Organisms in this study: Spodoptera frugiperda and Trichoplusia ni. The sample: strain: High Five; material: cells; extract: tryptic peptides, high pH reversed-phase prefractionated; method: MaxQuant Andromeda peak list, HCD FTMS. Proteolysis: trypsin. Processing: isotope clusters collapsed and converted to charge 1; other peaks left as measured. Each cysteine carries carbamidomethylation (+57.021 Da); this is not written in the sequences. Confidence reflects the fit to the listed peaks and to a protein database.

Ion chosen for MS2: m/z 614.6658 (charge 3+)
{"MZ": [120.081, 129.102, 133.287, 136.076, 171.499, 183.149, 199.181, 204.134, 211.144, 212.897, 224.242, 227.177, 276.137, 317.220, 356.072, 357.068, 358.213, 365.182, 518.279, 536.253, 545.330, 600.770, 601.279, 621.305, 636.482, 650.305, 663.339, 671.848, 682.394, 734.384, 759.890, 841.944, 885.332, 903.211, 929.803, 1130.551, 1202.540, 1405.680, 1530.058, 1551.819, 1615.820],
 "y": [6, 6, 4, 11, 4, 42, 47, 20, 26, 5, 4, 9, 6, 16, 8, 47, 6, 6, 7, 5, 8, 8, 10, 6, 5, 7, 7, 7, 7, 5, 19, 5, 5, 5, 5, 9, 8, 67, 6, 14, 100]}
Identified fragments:
m/z 204.134: y2 +GK
m/z 317.220: y3 +L
m/z 545.330: y5 +EV
m/z 682.394: y6 +H
m/z 1130.551: y10
m/z 1405.680: y12 +FQ
m/z 759.890: y13^2 +L
m/z 1615.820: y14 +P
m/z 227.177: b2 +IL
m/z 129.102: y1-H2O
m/z 621.305: y11-NH3^2
m/z 1551.819: y14-CH4SO
m/z 199.181: a2
m/z 183.149: int LP-CO
m/z 211.144: int LP
m/z 276.137: int FQ
m/z 358.213: int PLF
m/z 120.081: imm. F
Shortlist:
1. ILPLFQDM[Oxidation]SVHEVLGK (0.99)
Mods: oxidation on M8
Formula: C84H136N20O24S
Theoretical neutral mass: 1840.9757 Da
Precursor mass error: -0.1 ppm
Share of listed intensity explained: 69%
Cleavages seen: 8 of 15
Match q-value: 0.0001
Neutral mass: 1840.976 Da